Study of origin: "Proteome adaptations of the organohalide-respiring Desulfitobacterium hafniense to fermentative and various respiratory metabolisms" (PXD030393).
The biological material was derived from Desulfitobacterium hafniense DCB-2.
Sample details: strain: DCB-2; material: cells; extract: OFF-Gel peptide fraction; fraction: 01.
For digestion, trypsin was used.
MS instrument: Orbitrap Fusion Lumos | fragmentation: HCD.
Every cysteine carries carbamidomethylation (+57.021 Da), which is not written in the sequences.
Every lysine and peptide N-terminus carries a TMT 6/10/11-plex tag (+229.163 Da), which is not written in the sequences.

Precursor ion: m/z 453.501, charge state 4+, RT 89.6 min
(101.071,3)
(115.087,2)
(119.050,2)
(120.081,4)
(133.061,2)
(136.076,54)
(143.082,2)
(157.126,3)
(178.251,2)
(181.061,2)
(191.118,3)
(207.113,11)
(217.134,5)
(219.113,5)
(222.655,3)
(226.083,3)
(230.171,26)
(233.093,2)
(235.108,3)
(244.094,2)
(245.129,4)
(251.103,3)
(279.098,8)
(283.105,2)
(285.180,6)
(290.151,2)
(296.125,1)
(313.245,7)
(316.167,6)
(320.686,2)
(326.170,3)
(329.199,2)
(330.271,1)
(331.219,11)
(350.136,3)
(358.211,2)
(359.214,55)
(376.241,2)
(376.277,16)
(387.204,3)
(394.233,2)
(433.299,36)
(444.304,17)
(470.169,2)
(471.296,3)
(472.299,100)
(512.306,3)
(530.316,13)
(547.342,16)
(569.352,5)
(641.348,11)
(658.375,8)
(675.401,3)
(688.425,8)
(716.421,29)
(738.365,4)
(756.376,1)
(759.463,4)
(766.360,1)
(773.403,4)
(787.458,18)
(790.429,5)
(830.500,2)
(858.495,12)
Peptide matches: {"EIPFAAYDQNGK": 0.99}
Elemental formula: C77[13C]8H129N17[15N]2O24
Calculated monoisotopic mass: 1809.9667 Da
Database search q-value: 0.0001
From protein: Putative cell wall binding repeat 2-containing protein (Dhaf_4483, B8FWI6)
Species: Desulfitobacterium hafniense
Annotation: imm. Q 101.071; internal-AA-CO 115.087; imm. F 120.081; imm. Y 136.076; internal-AA 143.082; internal-FA-CO 191.118; internal-AY-CO 207.113; internal-PF-CO 217.134; internal-FA 219.113; tag ion 230.171; internal-AY 235.108; internal-DQ 244.094; internal-PF 245.129; internal-YD-CO 251.103; internal-YD 279.098; internal-FAA 290.151; internal-PFA 316.167; a1 331.219; internal-AYD 350.136; internal-IPF 358.211; b1 359.214; y1 376.277; y5-NH3++ 387.204; y2 433.299; a2 444.304; b2 472.299; y3-NH3 530.316; y3 547.342; b3 569.352; y4-NH3 658.375; y4 675.401; a4 688.425; b4 716.421; a5 759.463; y5-NH3 773.403; b5 787.458; y5 790.429; a6 830.500; b6 858.495